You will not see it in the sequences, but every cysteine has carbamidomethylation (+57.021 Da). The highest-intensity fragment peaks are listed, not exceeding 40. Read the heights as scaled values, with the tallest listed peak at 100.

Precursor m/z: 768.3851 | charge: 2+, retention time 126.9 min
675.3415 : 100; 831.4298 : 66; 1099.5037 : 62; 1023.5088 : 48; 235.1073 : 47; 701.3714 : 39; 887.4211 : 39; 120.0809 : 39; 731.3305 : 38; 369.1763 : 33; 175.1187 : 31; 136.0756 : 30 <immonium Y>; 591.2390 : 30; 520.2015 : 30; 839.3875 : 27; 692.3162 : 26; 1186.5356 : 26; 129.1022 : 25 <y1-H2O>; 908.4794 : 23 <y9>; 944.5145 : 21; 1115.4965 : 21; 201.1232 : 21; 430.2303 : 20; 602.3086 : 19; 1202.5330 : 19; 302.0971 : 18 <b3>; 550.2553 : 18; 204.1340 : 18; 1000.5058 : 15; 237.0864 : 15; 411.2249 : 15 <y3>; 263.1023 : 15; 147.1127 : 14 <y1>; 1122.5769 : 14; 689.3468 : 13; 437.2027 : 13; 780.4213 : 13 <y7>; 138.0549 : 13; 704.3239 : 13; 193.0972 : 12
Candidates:
- ADS(fo)LVNGAAQAVYTK (outside chance, 30%)
- (fo)-ADSLVNGAAQAVYTK (outside chance, 5%)
The site of the modification is ambiguous.

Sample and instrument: Conditions of this sample: organism: Synechococcus; treatment: uninfected. Enzyme used for proteolysis: trypsin. Measured on Q Exactive (HCD).